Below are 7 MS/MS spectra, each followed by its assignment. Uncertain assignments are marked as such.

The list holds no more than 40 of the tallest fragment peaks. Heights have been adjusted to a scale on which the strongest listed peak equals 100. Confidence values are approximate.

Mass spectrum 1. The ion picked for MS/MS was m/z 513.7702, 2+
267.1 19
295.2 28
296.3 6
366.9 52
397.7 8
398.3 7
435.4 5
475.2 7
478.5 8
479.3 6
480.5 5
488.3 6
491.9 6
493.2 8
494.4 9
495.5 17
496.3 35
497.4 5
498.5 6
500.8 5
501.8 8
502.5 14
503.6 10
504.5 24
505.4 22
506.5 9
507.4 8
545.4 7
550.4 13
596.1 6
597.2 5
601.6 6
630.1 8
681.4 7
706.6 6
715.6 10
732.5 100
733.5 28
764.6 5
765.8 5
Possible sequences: none found

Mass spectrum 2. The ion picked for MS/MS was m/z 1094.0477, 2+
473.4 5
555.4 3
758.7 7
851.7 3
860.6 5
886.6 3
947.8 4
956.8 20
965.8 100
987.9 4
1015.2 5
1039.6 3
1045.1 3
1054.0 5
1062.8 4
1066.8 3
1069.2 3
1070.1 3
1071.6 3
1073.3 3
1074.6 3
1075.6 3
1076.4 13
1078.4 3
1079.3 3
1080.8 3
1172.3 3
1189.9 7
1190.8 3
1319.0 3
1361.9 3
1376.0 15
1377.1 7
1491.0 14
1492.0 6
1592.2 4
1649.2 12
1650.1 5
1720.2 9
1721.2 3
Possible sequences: unidentified

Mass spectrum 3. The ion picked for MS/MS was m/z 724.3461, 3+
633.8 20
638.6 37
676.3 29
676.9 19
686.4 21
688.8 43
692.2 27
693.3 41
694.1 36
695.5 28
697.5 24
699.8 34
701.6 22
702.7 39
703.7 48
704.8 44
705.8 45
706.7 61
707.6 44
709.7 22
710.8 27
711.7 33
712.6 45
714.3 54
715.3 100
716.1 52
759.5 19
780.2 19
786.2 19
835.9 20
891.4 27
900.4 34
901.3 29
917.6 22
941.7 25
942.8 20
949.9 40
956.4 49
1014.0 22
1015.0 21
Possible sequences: no reliable match

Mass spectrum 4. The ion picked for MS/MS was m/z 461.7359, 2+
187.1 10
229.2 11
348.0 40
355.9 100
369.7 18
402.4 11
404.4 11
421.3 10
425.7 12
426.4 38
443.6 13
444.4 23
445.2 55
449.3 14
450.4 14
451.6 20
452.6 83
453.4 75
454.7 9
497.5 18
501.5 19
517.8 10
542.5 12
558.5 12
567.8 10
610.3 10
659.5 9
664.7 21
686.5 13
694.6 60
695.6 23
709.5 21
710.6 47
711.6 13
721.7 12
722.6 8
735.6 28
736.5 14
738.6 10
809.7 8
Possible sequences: not identified

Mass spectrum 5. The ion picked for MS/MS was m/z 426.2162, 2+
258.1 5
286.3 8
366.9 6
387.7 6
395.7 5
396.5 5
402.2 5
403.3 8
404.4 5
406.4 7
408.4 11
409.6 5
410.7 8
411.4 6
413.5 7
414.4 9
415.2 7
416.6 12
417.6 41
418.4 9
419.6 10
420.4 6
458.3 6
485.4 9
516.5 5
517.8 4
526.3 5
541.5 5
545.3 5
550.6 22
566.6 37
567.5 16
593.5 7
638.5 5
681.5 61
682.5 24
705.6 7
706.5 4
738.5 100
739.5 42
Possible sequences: {"IGDYQQK": 0.40, "LGDYIDR": 0.40}
Different peptides fit this precursor.
Peak annotations for the first candidate: y6 at 738.5 | y5 at 681.5 | y6 13C at 739.5 | precursor-H2O 2+ at 417.6 | y4 at 566.6 | y5 13C at 682.5 | y4 13C at 567.5 | b3 at 286.3 | y3 at 403.3 | b6 at 705.6 | b6 13C at 706.5

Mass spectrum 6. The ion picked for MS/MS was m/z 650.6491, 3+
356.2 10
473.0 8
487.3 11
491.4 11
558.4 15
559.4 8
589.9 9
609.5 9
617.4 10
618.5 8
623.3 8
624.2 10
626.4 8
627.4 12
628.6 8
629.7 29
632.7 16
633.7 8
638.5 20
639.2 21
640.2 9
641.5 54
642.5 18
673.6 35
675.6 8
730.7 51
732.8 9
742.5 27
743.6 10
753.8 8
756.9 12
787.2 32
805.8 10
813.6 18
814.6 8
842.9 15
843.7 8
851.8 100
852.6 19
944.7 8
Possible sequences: {"TM[Oxidation]EINPDNTIMEELRK": 0.65}
Peak annotations: y14 2+ at 851.8 | y12 2+ at 730.7 | y11 2+ at 673.6 | y13 2+ at 787.2 | b11 2+ at 639.2 | y15 3+ at 617.4

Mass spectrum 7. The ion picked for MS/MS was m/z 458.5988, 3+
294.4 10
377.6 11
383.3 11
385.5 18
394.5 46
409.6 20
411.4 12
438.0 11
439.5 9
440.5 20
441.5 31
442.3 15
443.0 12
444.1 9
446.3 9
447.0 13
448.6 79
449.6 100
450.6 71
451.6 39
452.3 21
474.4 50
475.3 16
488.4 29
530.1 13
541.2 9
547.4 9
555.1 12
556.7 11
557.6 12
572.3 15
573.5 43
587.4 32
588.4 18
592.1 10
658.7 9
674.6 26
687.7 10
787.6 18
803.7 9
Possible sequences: unknown

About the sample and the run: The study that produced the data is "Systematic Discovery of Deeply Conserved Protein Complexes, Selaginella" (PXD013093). The sample was sourced from Selaginella moellendorffii. Protein cleavage by trypsin. The spectra were recorded on Orbitrap Fusion Lumos. Low-resolution MS/MS; allow 0.5 m/z on fragment masses.